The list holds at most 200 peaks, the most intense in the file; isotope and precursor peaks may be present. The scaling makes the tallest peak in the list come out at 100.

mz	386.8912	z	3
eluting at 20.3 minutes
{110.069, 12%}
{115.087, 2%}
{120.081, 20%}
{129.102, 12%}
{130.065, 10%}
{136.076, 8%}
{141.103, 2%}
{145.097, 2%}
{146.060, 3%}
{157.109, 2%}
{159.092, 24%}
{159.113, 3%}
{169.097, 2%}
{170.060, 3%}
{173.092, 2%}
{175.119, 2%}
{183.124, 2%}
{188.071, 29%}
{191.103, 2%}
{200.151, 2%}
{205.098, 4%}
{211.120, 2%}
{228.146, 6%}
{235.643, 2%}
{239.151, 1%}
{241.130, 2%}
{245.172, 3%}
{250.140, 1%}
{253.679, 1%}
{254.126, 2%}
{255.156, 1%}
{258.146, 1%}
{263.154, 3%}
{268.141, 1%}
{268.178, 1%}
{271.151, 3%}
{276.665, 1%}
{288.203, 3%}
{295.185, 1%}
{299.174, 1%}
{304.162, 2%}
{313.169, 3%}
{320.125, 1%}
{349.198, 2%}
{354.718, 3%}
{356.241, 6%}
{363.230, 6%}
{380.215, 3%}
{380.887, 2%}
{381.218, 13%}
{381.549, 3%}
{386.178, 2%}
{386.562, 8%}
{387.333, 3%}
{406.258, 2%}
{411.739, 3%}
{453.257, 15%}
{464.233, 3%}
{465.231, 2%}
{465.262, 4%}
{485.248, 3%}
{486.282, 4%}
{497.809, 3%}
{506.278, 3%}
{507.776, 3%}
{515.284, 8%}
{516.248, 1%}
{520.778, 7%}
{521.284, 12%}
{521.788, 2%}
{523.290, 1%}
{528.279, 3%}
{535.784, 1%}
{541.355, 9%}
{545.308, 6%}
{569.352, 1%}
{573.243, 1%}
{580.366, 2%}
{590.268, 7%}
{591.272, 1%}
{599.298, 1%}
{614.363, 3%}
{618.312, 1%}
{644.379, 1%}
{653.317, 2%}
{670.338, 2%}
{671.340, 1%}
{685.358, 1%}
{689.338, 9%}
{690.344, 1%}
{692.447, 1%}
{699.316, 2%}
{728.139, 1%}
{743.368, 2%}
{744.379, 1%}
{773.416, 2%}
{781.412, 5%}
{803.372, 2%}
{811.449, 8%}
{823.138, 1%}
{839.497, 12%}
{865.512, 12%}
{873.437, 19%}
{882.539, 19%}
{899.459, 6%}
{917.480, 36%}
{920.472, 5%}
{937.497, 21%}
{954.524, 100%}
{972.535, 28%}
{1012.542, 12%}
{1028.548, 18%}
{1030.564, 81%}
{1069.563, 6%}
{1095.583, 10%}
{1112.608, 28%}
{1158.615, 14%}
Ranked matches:
#1 KTREVQERL 0.99
Formula: C48H87N17O16; Explained intensity: 15%; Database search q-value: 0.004; Source protein: Centromere-associated protein E (CENPE, Q02224); Protein's organism: Homo sapiens; Neutral mass: 1157.652 Da; Residues the ladder does not order: Q6-E7, R8-L9
Fragment annotation:
m/z 288.203: y2
m/z 299.174: b5-NH3++
m/z 380.887: prec-H2O+++
m/z 381.218: prec-NH3+++
m/z 381.549: prec-NH3+++ isotope
m/z 465.262: y7++
m/z 528.279: y4-NH3
m/z 545.308: y4
m/z 614.363: b5
m/z 644.379: y5
m/z 773.416: y6
m/z 1030.564: y8
Probably mixed in: RAKNVRNDW (3+), giving y1 205.098, b2 228.146, y2 320.125, b3 356.241, b5 569.352, y4 590.268, y5 689.338, b7 839.497, b8 954.524

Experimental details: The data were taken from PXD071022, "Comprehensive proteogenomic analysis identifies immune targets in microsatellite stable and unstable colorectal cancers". Species of origin: Homo sapiens. No protease step here; the peptides were measured undigested. What were the spectra measured on? Orbitrap Ascend.